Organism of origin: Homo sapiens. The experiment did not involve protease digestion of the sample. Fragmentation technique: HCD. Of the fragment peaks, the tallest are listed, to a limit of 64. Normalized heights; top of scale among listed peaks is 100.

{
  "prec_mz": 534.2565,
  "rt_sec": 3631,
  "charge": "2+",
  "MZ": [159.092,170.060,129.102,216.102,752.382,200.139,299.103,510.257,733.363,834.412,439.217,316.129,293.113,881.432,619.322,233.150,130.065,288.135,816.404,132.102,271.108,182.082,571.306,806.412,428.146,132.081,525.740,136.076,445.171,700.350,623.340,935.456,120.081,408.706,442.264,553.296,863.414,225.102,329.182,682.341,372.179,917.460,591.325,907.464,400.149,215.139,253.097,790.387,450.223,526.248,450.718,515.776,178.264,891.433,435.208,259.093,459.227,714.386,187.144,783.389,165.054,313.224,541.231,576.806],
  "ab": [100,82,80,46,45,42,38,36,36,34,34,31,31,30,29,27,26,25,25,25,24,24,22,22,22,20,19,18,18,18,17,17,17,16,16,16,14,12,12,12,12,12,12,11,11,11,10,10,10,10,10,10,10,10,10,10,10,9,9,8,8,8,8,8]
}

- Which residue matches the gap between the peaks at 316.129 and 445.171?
  Delta = 129.042; match: glutamate (E) (residue mass 129.043).

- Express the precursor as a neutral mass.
  Take the m/z, subtract 1.00728, multiply what remains by 2, and you get 1066.498 Da.

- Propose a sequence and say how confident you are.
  {"WEEIAKEY": "confident, 99%"}

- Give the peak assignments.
  imm W: 159.092
y6: 752.382
y4: 510.257
y3: 439.217
b2: 316.129
y2-H2O: 293.113
y7: 881.432
a2: 288.135
y1: 182.082
p-NH3 2+: 525.740
imm Y: 136.076
b3: 445.171
y5: 623.340
EIAK internal: 442.264
y7-H2O: 863.414
AKE internal: 329.182
EEI internal: 372.179
b7-NH3 2+: 435.208
IAK internal: 313.224